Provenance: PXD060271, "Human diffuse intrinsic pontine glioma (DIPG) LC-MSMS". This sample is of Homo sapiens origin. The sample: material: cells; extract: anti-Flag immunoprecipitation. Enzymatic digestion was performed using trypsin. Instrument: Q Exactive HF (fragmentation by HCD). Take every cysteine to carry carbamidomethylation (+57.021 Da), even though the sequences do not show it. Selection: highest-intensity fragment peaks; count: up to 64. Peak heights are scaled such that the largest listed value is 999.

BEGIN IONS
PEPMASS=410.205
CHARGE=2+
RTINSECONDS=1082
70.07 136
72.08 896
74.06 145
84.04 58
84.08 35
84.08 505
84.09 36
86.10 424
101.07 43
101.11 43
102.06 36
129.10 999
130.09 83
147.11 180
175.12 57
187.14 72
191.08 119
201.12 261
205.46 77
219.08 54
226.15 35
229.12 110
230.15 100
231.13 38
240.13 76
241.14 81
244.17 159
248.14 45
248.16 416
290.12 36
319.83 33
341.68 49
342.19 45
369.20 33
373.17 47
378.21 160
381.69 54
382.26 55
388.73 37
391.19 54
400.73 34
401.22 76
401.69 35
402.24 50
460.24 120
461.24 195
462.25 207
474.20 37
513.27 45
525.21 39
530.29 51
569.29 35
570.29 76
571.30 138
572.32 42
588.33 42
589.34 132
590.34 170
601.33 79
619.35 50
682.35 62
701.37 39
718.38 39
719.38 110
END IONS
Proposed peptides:
1. M[Oxidation]AAQSAPK, 0.90
Monoisotopic mass: 818.3956 Da
Explained intensity: 37%
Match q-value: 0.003
Species: Homo sapiens
Observed mass: 818.395 Da
Stretches of unproven order: M1-A2, S5-A6
Peaks accounted for: 70.07 -> Imm-P | 84.04 -> Imm-Q-NH3 | 84.08 -> Imm-K-NH3 | 101.07 -> Imm-Q | 101.11 -> Imm-K | 129.10 -> y1-H2O | 130.09 -> y1-NH3 | 147.11 -> y1 | 191.08 -> a2 | 219.08 -> b2 | 226.15 -> y2-H2O | 244.17 -> y2 | 290.12 -> b3 | 378.21 -> p-CH4SO(2+) | 401.69 -> p-NH3(2+) | 402.24 -> y4 | 513.27 -> y5-NH3 | 530.29 -> y5 | 601.33 -> y6